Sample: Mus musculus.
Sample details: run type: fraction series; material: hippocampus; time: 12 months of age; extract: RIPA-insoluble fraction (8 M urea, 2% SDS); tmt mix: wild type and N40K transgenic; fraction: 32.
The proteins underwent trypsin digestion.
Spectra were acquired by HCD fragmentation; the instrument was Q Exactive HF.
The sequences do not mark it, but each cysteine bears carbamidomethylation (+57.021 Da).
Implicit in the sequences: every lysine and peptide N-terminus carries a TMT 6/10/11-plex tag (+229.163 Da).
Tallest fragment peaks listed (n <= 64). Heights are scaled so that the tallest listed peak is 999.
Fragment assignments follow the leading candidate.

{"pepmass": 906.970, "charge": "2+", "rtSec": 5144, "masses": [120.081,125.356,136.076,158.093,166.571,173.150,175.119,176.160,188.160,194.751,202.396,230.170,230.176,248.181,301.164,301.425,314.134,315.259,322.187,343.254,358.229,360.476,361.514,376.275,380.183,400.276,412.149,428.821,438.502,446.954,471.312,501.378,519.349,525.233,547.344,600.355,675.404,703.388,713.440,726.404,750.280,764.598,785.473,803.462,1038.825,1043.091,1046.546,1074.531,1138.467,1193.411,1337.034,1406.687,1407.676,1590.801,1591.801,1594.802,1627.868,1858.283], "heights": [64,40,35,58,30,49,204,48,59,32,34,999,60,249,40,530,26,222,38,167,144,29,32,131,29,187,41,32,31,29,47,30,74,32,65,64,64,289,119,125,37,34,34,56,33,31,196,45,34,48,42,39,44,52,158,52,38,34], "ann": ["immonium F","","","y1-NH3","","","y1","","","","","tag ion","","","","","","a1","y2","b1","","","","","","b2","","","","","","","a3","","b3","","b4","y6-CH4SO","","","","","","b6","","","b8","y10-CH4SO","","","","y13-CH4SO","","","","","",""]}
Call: LGFQGAQDLANM(+15.99)FR
Confidence: very high
Mods: oxidation on M12
Calculated monoisotopic mass: 1811.9191 Da
Share of listed intensity explained: 50%
Cleavages seen: 8 of 13
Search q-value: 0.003
Taxon: Mus musculus
Observed mass: 1811.925 Da
Order taken from the database: G5-A6, Q7-D8, L9-M12